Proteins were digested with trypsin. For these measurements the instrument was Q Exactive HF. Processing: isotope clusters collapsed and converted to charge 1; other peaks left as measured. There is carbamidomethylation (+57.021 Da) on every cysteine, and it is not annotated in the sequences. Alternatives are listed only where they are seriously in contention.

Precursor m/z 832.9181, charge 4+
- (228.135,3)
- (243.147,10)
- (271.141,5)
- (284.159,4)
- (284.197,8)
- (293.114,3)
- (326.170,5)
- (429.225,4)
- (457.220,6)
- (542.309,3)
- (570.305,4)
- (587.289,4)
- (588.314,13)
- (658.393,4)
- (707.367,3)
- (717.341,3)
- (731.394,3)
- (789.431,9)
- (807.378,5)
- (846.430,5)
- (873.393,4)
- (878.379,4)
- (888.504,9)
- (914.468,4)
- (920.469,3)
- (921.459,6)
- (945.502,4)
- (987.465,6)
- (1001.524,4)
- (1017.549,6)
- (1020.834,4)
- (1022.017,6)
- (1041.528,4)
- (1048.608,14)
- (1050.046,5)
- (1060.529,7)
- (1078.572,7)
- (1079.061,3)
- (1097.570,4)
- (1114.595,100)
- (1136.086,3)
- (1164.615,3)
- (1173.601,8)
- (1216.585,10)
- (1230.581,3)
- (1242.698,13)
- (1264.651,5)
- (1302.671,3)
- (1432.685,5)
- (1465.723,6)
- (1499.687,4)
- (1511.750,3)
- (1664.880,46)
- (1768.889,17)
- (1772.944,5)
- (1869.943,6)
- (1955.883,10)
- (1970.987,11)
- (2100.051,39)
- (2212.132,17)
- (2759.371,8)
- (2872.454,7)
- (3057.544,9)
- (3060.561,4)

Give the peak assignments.
a4 243.147 | b4 271.141 | internal PEV 326.170 | a5 429.225 | b5 457.220 | a6 542.309 | b6 570.305 | y5 658.393 | b7 707.367 | y6 789.431 | b16^2 807.378 | b17-H2O^2 878.379 | y7 888.504 | y24^3 920.469 | b9 921.459 | b19^2 987.465 | y17^2 1001.524 | y8 1017.549 | y18-NH3^2 1041.528 | y18^2 1050.046 | y19^2 1078.572 | y9-NH3 1097.570 | y9 1114.595 | y20^2 1136.086 | b12 1230.581 | y10 1242.698 | y23-H2O^2 1302.671 | y15 1772.944 | b19-H2O 1955.883 | y24 2759.371 | y25 2872.454

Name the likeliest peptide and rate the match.
GGGVWLHVDHDGPTQGCISLKPEVMQELLR (prob. 0.99)

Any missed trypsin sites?
No missed sites.

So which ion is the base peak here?
The signal at m/z 1114.595 is annotated y9: the last 9 residues (PEVMQELLR), charge 1+.

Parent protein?
L,D-transpeptidase catalytic domain (SRIMR7_23925, A0ABY3Z4G4), residues 224 to 253.

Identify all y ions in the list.
y5, y6, y7, y8, y9, y10, y15, y17, y18, y19, y20, y24 and y25.